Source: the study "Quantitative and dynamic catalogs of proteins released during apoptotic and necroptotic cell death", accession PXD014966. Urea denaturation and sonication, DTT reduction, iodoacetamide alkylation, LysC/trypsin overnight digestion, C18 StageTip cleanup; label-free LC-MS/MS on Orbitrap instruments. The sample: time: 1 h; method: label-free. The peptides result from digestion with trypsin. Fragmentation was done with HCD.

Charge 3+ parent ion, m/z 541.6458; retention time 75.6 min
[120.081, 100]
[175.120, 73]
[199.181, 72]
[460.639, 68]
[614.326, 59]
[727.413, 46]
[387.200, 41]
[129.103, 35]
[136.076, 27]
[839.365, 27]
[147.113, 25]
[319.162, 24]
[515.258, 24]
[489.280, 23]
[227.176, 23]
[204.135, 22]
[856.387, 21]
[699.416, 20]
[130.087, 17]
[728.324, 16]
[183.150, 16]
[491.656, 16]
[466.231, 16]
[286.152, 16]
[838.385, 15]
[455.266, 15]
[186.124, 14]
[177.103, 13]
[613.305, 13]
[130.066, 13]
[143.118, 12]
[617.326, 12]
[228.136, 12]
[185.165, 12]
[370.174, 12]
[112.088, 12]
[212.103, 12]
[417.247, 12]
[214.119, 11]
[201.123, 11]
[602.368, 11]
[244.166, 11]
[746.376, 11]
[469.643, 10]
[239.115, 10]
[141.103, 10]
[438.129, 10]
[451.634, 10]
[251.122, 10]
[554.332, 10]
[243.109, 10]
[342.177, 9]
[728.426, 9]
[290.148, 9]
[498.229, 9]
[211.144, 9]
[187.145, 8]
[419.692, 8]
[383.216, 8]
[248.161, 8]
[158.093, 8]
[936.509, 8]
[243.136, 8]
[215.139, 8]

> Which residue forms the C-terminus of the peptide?
Arginine (R)

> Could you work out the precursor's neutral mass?
Mass (neutral) 1621.916 Da, computed as (m/z − 1.00728) × 3.

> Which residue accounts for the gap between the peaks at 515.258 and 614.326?
Gap: 99.068 | Match: valine (V) | Residue mass: 99.068

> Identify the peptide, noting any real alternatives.
VNQLVQTLIVQPDR (confident)

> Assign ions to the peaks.
y1 175.120, y2 290.148, y3 387.200, y4 515.258, y5 614.326, y6 727.413, b2 214.119, b3 342.177, b4 455.266, b5 554.332, y1-NH3 158.093, y3-NH3 370.174, y4-NH3 498.229, a2 186.124, immonium R-NH3 112.088

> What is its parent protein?
Rho GTPase-activating protein 4 (ARHGAP4, P98171), residues 680 to 693.

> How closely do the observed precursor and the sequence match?
Theoretical m/z 541.6457; mass error +0.3 ppm.

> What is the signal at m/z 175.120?
The ion y1 accounts for m/z 175.120: the last residue (R), charge 1+.

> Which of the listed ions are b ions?
b2, b3, b4 and b5.